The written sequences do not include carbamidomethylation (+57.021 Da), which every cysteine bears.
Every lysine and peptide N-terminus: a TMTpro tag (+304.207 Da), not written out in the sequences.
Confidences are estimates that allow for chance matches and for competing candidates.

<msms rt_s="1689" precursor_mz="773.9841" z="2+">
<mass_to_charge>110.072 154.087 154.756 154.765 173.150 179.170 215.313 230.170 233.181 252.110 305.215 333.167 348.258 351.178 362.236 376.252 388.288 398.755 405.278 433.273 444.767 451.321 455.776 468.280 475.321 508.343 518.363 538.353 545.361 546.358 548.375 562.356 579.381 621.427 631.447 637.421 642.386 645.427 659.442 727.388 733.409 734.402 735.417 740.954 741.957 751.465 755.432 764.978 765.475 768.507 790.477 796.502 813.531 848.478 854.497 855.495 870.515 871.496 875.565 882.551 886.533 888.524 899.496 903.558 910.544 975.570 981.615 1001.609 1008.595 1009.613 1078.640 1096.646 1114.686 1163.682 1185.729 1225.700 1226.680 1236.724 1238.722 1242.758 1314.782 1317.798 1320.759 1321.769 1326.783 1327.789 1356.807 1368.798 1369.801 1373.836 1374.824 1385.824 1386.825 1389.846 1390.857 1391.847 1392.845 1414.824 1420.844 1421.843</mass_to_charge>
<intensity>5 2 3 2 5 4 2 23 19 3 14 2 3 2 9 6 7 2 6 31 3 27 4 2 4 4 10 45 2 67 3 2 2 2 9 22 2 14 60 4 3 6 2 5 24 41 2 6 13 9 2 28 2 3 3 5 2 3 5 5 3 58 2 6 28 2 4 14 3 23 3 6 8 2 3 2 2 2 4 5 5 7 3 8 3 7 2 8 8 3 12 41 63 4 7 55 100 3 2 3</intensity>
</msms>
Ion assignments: y1 +K = 451.32; y2 +S = 538.35; y3 +V = 637.42; y4 +N = 751.47; y5 +H = 888.52; y5(2+) = 444.77; y6 +I = 1001.61; y7 +L = 1114.69; y8 +A = 1185.73; b1 +G = 362.24; b2 +A = 433.27; b3 +L = 546.36; b4 +I = 659.44; b5 +H = 796.50; b5(2+) = 398.76; b6 +N = 910.54; b6(2+) = 455.78; b7 +V = 1009.61; b8 +S = 1096.65; y5-18 = 870.52; y5-17 = 871.50; b8-18 = 1078.64; a2 = 405.28; a3 = 518.36; a4 = 631.45; a5 = 768.51; a6 = 882.55; a7 = 981.62; p-18(2+) = 764.98; p-17(2+) = 765.48; internal HN = 252.11; internal HNV = 351.18; immonium H = 110.07; cleaved tag = 305.22
Shortlist:
1. GALIHNVSK 99%
PTMs: only the fixed ones | Elemental formula: C57[13C]14H121N15[15N]4O18 | Calculated mass: 1545.9488 Da | Precursor mass error: +3.1 ppm | Cleavages seen: 8 of 8 | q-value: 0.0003 | Species: Homo sapiens | Observed mass: 1545.954 Da

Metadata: In terms of species, the sample is from Homo sapiens. The sample: material: cells; health: childhood B cell precursor acute lymphoblastic leukemia; extract: soluble protein after heat treatment; fraction: 57. Peptides were generated by digestion with trypsin. The instrument in this experiment was Q Exactive HF; ions were fragmented by HCD.